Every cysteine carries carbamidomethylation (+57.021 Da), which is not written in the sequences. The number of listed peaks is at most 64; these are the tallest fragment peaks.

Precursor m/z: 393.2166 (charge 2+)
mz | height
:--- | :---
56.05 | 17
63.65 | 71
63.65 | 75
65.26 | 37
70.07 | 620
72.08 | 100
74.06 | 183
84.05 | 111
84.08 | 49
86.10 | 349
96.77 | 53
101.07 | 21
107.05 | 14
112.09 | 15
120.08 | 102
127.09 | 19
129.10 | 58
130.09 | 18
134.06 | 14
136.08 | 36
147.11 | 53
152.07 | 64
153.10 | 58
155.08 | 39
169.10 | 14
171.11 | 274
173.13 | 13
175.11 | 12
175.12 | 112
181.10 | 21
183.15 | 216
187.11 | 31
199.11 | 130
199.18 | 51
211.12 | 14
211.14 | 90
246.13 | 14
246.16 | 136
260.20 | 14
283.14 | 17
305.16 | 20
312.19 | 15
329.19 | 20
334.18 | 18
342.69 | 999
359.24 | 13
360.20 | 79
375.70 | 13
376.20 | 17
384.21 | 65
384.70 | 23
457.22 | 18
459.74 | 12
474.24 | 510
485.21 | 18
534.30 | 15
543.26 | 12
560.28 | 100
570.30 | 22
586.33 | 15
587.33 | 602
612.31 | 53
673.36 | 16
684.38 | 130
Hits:
#1 TPLNNAR: secure
Calculated monoisotopic mass: 784.4192 Da; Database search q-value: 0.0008; Measured neutral mass: 784.419 Da; Stretches of unproven order: none
Fragment ions: 70.07 -> immonium P, 74.06 -> a1, 86.10 -> immonium L/I, 112.09 -> immonium R-NH3, 171.11 -> a2, 175.12 -> y1, 181.10 -> b2-H2O, 183.15 -> internal-PL-CO, 199.11 -> b2, 211.14 -> internal-PL, 246.16 -> y2, 312.19 -> b3, 334.18 -> y6-NH3^2, 342.69 -> y6^2, 360.20 -> y3, 384.21 -> parent-H2O^2, 384.70 -> parent-NH3^2, 457.22 -> y4-NH3, 474.24 -> y4, 570.30 -> y5-NH3, 587.33 -> y5, 684.38 -> y6

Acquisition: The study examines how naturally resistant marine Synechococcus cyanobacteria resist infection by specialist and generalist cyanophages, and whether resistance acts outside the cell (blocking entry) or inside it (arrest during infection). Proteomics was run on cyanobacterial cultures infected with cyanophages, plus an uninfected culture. Digestion of the proteins employed trypsin. Measured on Q Exactive (HCD).